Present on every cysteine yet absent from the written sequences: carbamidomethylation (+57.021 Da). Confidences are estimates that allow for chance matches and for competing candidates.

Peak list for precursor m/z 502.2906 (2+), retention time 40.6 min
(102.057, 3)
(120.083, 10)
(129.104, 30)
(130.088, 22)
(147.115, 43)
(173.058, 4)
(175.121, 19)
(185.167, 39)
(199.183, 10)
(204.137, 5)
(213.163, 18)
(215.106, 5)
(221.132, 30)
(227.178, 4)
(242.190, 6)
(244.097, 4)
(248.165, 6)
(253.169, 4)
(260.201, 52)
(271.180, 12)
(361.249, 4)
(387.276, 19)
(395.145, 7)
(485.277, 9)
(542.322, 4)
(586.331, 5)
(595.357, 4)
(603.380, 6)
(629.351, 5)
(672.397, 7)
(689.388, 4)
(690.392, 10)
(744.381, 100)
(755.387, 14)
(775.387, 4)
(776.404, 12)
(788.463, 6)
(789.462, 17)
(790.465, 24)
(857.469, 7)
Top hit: LRDLMDIK
Conf.: fairly confident
Calculated mass: 1002.5532 Da
Error: +13.4 ppm
Intensity explained: 45%
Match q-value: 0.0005
Precursor neutral mass: 1002.567 Da
Order not fixed by the main ion series: L1-M5
Marked peaks:
(102.057, 3) = n/a
(120.083, 10) = n/a
(129.104, 30) = y1-18
(130.088, 22) = y1-17
(147.115, 43) = y1
(173.058, 4) = n/a
(175.121, 19) = n/a
(185.167, 39) = n/a
(199.183, 10) = n/a
(204.137, 5) = n/a
(213.163, 18) = n/a
(215.106, 5) = n/a
(221.132, 30) = n/a
(227.178, 4) = n/a
(242.190, 6) = y2-18
(244.097, 4) = n/a
(248.165, 6) = n/a
(253.169, 4) = b2-17
(260.201, 52) = y2
(271.180, 12) = n/a
(361.249, 4) = n/a
(387.276, 19) = n/a
(395.145, 7) = n/a
(485.277, 9) = n/a
(542.322, 4) = n/a
(586.331, 5) = n/a
(595.357, 4) = n/a
(603.380, 6) = n/a
(629.351, 5) = b5
(672.397, 7) = n/a
(689.388, 4) = n/a
(690.392, 10) = n/a
(744.381, 100) = b6
(755.387, 14) = n/a
(775.387, 4) = n/a
(776.404, 12) = n/a
(788.463, 6) = n/a
(789.462, 17) = n/a
(790.465, 24) = n/a
(857.469, 7) = b7

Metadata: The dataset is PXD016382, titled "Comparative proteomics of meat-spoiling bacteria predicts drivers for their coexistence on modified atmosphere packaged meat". Sample conditions: material: bacterial cells; medium: meat simulation medium; time: exponential growth phase. For digestion, trypsin was used. The instrument was Q Exactive HF-X, and the fragmentation method was HCD.